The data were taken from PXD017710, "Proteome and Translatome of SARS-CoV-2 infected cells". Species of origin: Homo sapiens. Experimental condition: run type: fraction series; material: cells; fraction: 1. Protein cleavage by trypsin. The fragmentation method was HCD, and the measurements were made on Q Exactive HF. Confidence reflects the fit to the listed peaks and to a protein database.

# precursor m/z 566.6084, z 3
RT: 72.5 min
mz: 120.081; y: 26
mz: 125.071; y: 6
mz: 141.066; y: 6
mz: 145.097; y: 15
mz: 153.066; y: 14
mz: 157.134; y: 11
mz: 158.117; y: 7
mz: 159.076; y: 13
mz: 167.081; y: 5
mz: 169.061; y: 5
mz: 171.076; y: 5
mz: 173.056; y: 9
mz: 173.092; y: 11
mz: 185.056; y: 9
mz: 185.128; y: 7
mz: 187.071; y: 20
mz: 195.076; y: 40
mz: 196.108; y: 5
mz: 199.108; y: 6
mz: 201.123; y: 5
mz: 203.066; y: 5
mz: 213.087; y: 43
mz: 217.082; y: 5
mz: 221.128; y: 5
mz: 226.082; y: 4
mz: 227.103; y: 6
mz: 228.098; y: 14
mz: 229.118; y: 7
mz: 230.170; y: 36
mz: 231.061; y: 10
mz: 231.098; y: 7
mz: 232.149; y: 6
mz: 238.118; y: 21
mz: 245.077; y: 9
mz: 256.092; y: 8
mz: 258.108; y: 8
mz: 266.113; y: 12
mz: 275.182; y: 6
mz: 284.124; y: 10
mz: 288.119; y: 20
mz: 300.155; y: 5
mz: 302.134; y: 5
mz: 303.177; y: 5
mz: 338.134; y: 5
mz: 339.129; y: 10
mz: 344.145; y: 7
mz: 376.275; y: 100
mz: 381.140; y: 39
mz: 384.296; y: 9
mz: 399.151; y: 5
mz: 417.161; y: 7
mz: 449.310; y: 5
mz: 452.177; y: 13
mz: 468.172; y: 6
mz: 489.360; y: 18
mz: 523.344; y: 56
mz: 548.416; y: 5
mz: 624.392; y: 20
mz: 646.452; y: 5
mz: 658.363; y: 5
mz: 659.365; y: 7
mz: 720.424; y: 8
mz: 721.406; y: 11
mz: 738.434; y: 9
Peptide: [Acetyl]-STADALDDENTFK[TMT6plex] (confident)
Monoisotopic mass: 1696.7995 Da
Residues whose order the peaks leave open: S1-T2, A5-E9
Fragment assignments: 376.275 y1; 523.344 y2; 624.392 y3; 738.434 y4; 231.098 b2; 302.134 b3; 417.161 b4; 720.424 y4-H2O; 721.406 y4-NH3; 213.087 b2-H2O; 284.124 b3-H2O; 399.151 b4-H2O; 258.108 int ADA; 288.119 int TAD; 300.155 int DAL; 344.145 int LDD; 120.081 Imm-F; 230.170 whole tag